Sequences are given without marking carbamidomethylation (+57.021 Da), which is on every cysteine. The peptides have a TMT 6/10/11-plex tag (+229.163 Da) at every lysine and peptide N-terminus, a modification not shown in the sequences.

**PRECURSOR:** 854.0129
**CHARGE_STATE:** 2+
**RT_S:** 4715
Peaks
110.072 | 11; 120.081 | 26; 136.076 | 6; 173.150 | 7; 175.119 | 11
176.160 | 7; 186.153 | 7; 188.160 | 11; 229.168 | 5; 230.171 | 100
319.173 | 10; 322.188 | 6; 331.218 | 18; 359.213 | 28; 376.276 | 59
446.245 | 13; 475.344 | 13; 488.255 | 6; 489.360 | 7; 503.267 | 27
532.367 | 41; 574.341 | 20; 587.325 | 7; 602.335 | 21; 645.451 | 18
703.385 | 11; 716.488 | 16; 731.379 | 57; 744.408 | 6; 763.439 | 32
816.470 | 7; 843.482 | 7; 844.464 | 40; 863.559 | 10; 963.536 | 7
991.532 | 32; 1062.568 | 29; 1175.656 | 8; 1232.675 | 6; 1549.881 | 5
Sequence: ESGVELFAIGVK, 0.99
Mods: only the fixed ones; Formula: C73[13C]8H133N15[15N]2O22; Precursor error: +5.4 ppm; Bonds covered: 11 of 11; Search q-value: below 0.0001; Taxon: Mus musculus
Annotated peaks: 376.276 = y1+, 475.344 = y2+, 532.367 = y3+, 645.451 = y4+, 716.488 = y5+, 863.559 = y6+, 359.213 = b1+, 446.245 = b2+, 503.267 = b3+, 602.335 = b4+, 731.379 = b5+, 844.464 = b6+, 991.532 = b7+, 1062.568 = b8+, 1175.656 = b9+, 1232.675 = b10+, 331.218 = a1+, 574.341 = a4+, 703.385 = a5+, 816.470 = a6+, 963.536 = a7+, 120.081 = F immonium, 230.171 = cleaved tag

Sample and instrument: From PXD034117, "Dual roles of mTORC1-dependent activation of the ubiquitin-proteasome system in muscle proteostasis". Organism: Mus musculus. The sample: material: skeletal muscle. Proteins were subjected to digestion with trypsin. The peptides were measured on Q Exactive HF.